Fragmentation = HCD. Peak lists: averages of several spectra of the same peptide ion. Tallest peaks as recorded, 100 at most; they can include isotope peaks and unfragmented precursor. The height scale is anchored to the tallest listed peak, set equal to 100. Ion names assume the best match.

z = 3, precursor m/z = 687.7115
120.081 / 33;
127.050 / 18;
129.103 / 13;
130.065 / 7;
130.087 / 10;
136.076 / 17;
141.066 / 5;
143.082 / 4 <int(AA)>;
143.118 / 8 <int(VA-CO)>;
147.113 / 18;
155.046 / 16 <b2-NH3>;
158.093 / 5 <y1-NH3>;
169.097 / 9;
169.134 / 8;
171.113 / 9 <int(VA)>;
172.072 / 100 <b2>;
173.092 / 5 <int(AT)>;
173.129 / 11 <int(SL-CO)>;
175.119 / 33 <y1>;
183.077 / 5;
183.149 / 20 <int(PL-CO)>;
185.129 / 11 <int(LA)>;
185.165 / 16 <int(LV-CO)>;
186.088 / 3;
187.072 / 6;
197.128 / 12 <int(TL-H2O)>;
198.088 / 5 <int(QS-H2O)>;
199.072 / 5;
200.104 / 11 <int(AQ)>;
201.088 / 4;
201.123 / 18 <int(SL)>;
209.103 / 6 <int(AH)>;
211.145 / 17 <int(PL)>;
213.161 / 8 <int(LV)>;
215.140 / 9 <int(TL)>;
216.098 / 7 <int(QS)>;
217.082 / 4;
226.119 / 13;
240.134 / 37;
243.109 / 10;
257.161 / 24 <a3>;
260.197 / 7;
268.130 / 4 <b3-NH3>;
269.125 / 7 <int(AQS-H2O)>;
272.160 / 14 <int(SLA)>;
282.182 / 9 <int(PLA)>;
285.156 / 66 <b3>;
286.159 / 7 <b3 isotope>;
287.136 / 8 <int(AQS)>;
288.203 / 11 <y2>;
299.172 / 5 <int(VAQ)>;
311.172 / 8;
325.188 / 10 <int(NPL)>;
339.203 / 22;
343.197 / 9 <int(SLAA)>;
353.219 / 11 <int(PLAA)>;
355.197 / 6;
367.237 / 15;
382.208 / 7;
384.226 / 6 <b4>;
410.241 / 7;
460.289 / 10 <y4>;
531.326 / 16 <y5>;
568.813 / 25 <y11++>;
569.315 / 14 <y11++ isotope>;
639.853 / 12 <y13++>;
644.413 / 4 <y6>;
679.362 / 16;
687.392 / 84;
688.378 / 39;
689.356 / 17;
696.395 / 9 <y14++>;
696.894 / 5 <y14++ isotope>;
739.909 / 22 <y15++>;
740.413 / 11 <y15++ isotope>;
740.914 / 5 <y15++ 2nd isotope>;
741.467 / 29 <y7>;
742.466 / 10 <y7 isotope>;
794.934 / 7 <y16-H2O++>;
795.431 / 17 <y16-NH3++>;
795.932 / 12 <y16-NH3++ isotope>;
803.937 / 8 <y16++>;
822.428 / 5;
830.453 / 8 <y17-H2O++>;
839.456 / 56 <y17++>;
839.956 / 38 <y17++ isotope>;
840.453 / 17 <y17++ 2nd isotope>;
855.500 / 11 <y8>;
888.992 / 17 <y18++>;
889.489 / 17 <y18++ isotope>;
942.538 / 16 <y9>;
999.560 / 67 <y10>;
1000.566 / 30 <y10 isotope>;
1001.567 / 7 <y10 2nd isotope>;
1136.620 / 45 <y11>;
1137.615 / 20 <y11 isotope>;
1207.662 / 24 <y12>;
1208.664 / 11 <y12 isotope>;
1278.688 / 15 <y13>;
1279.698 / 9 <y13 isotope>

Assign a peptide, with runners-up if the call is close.
GNLVAQSLAAHGSNPLAATLR
Posterior probability: 0.99

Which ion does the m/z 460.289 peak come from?
The peak at m/z 460.289 is assigned to y4, which represents the last 4 residues (ATLR), charge 1+.

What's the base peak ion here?
Peak at m/z 172.072, assigned b2: the first 2 residues (GN), charge 1+.

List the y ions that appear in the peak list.
y1, y2, y4, y5, y6, y7, y8, y9, y10, y11, y12, y13, y14, y15, y16, y17 and y18.

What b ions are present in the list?
b2, b3 and b4.